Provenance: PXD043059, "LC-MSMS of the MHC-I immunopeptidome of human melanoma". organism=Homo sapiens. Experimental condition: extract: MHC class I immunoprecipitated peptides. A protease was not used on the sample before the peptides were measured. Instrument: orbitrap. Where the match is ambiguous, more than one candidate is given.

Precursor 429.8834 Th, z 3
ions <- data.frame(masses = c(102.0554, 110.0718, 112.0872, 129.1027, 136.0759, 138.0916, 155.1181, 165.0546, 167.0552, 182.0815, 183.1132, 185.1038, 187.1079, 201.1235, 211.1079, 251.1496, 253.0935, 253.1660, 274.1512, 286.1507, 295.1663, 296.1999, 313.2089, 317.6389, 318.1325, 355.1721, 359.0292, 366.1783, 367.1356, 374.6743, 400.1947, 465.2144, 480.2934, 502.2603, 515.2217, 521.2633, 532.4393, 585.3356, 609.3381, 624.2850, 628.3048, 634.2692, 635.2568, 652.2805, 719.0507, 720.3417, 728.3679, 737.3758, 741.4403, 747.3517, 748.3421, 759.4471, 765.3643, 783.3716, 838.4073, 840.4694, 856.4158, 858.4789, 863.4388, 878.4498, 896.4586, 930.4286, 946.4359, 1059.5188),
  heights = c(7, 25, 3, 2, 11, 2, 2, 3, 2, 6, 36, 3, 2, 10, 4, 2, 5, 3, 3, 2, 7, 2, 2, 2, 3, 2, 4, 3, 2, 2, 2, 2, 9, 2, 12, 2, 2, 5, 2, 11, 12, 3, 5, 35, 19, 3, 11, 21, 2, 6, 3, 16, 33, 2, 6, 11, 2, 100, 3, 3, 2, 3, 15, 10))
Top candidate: EVIRENDHLY (99%)
Molecular formula: C56H86N16O19
Calculated mass: 1286.6255 Da
Share of listed intensity explained: 26%
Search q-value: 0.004
Observed mass: 1286.628 Da
Residues the ladder does not order: E1-V2, R4-D7
Fragment ions: 110.0718 = imm H | 946.4359 = y7 | 515.2217 = int REND | 136.0759 = imm Y | 201.1235 = a2 | 1059.5188 = y8 | 480.2934 = b4-H2O | 295.1663 = y2 | 102.0554 = a1 | 182.0815 = y1 | 838.4073 = b7-H2O | 211.1079 = b2-H2O | 112.0872 = imm R-NH3 | 366.1783 = int DHL | 465.2144 = y7-NH3++ | 367.1356 = int NDH | 400.1947 = int REN | 856.4158 = b7 | 609.3381 = b5-H2O | 521.2633 = y8-H2O++